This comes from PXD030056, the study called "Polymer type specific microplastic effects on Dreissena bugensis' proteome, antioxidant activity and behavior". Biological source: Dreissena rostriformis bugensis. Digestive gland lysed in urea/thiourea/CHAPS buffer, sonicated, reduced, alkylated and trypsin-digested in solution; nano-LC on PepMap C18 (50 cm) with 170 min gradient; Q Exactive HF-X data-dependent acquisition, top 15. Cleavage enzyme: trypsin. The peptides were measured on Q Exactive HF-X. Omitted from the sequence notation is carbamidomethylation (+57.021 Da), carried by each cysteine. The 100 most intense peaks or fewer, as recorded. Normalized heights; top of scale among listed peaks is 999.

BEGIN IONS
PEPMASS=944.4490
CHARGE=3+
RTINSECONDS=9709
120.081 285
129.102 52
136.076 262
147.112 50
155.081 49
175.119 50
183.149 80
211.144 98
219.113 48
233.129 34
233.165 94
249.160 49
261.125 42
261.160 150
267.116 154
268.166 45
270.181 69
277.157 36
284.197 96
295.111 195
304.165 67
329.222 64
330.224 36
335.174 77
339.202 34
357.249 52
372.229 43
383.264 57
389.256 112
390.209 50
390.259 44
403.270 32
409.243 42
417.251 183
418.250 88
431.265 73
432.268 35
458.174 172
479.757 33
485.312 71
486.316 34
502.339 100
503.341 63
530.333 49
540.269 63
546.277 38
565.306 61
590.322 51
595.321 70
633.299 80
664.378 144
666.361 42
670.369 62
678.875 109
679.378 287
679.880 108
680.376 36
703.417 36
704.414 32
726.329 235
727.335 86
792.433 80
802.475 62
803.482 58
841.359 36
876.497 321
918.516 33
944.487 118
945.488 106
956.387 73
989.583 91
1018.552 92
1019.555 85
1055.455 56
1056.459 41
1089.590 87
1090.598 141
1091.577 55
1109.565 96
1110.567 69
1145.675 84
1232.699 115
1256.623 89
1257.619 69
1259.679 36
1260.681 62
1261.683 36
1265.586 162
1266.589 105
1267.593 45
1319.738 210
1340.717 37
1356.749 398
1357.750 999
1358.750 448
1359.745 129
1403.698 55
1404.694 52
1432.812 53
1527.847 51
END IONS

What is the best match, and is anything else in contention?
HGGLSLVQTTDFFYPLVDDPYMMGK - 0.99

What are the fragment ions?
120.081 -> immonium F, 129.102 -> y1-H2O, 136.076 -> immonium Y, 147.112 -> y1, 335.174 -> y3, 546.277 -> b11-H2O(2+), 565.306 -> b6, 633.299 -> y11(2+), 664.378 -> b7, 726.329 -> y6, 727.335 -> y6 isotope, 792.433 -> b8, 841.359 -> y7, 956.387 -> y8, 1055.455 -> y9, 1056.459 -> y9 isotope, 1109.565 -> b11, 1110.567 -> b11 isotope, 1256.623 -> b12, 1257.619 -> b12 isotope, 1265.586 -> y11, 1266.589 -> y11 isotope, 1267.593 -> y11 2nd isotope, 1403.698 -> b13, 1404.694 -> b13 isotope

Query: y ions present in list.
y1, y3, y6, y7, y8, y9 and y11.

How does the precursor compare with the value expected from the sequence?
The error is -3.3 ppm, given a calculated m/z of 944.4522.

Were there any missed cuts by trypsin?
No missed cleavages.

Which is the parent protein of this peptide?
Selenide, water dikinase (DPMN_121294, A0A9D4GMZ0, Dreissena polymorpha), residues 10 to 34.